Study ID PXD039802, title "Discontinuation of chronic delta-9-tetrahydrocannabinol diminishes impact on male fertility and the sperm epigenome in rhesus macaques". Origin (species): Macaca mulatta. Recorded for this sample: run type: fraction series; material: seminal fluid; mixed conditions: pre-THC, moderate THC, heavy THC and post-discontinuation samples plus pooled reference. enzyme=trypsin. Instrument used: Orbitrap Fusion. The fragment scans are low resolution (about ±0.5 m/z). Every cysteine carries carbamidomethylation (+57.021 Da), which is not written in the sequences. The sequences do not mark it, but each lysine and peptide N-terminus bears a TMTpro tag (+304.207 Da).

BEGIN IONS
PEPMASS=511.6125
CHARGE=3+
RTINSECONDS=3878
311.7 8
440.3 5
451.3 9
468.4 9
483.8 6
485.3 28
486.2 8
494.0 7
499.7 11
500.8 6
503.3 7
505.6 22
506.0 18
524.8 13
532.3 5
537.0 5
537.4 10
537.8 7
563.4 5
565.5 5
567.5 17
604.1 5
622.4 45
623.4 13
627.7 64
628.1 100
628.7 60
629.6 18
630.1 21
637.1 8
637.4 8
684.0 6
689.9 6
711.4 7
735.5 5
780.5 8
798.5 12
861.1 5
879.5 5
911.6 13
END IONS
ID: YVSGSLHYFR
Reliability: 99%
Alternative assignments: none
Precursor error: +3.2 ppm
Precursor neutral mass: 1531.816 Da
Residues whose order the peaks leave open: Y8-R10
Assigned peaks: 311.7 y4++ | 468.4 b1 | 483.8 y8++ | 485.3 y3 | 486.2 y3 isotope | 505.6 precursor-H2O+++ | 567.5 b2 | 622.4 y4 | 623.4 y4 isotope | 637.4 b3-NH3 | 711.4 b4 | 735.5 y5 | 780.5 b5-H2O | 798.5 b5 | 879.5 y7 | 911.6 b6